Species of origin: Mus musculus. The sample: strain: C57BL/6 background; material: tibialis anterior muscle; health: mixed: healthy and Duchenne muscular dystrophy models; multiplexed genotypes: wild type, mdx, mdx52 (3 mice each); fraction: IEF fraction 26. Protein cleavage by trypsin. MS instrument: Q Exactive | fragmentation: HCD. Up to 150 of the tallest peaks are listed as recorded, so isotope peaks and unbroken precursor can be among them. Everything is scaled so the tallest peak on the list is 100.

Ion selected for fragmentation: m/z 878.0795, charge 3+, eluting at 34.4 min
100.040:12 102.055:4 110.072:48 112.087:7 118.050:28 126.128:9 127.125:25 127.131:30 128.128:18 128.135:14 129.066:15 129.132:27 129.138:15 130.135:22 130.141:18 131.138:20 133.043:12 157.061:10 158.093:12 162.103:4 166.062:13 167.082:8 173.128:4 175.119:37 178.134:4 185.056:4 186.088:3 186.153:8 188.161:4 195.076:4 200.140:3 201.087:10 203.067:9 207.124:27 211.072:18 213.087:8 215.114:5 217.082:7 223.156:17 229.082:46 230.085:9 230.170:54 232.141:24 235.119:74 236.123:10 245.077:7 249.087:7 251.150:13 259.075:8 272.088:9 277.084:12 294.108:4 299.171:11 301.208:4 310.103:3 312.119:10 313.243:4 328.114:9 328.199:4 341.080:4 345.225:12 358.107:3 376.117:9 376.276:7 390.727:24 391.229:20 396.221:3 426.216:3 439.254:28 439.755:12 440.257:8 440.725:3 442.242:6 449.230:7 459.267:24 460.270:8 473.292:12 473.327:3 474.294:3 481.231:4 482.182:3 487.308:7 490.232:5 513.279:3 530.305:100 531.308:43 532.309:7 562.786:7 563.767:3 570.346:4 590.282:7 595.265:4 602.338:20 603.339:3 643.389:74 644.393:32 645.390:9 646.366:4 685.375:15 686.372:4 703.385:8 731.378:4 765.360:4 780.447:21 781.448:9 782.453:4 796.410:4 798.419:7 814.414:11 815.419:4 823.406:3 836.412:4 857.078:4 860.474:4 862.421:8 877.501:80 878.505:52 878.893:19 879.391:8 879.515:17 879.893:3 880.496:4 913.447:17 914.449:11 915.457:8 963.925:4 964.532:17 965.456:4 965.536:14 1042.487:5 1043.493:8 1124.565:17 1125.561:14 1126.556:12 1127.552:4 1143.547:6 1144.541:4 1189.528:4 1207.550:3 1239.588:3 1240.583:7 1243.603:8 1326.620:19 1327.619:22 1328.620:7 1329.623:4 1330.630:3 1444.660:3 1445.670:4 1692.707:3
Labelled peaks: y1 = 175.12 | y2 = 232.14 | y3 = 345.23 | y4 = 459.27 | y5 = 530.31 | y6 = 643.39 | y7 = 780.45 | y7^2 = 390.73 | y8^2 = 439.25 | y9 = 964.53 | y10 = 1124.57 | y10^2 = 562.79 | y11 = 1239.59 | y12 = 1326.62 | b4 = 862.42 | y1-17 = 158.09 | y2-17 = 215.11 | y3-17 = 328.20 | y4-17 = 442.24 | y5-17 = 513.28 | y8-17 = 860.47 | b4-64 = 798.42 | b5-64 = 913.45 | b6-64 = 1042.49 | b7-18 = 1189.53 | b7-18^2 = 595.27 | b10-64 = 1444.66 | SD-18 internal = 185.06 | AN internal = 186.09 | SD internal = 203.07 | PH-28 internal = 207.12 | DE-28 internal = 217.08 | HI-28 internal = 223.16 | PH internal = 235.12 | DE internal = 245.08 | HI internal = 251.15 | M[+15.9949]E-18 internal = 259.08 | M[+15.9949]E internal = 277.08 | IAN internal = 299.17 | C[+57.0215]SPH internal = 482.18 | PHIANI internal = 646.37 | immonium E = 102.06 | immonium H = 110.07 | immonium R-17 = 112.09 | immonium C(cam) = 133.04 | intact tag = 230.17 | reporter = 126.13 | reporter = 127.13 | reporter = 127.13 | reporter = 128.13 | reporter = 128.14 | reporter = 129.13 | reporter = 129.14 | reporter = 130.14 | reporter = 130.14 | reporter = 131.14 | PH internal iso1 = 236.12 | y7^2 iso1 = 391.23 | y8^2 iso1 = 439.76 | y8^2 iso2 = 440.26 | y4 iso1 = 460.27 | y5 iso1 = 531.31 | y5 iso2 = 532.31 | y6 iso1 = 644.39 | y6 iso2 = 645.39 | y7 iso1 = 781.45 | y7 iso2 = 782.45 | b5-64 iso1 = 914.45 | b5-64 iso2 = 915.46 | y9 iso1 = 965.54 | y10 iso1 = 1125.56 | y10 iso2 = 1126.56 | y10 iso3 = 1127.55 | y12 iso1 = 1327.62 | y12 iso2 = 1328.62 | y12 iso3 = 1329.62 | b10-64 iso1 = 1445.67
Putative IDs: {"[+229.1629]-QM[+15.9949]EK[+100.0160]DETVSDC[+57.0215]SPHIANIGR": "very likely"}
Mods: a TMT 6/10/11-plex tag on the N-terminus, oxidation on M2, succinylation on K4 and carbamidomethylation on C11; Formula: C104[13C]4H175N30[15N]O41S2; Error: +2.2 ppm; Explained intensity: 66%; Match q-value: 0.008; Species: Mus musculus; Neutral mass: 2631.217 Da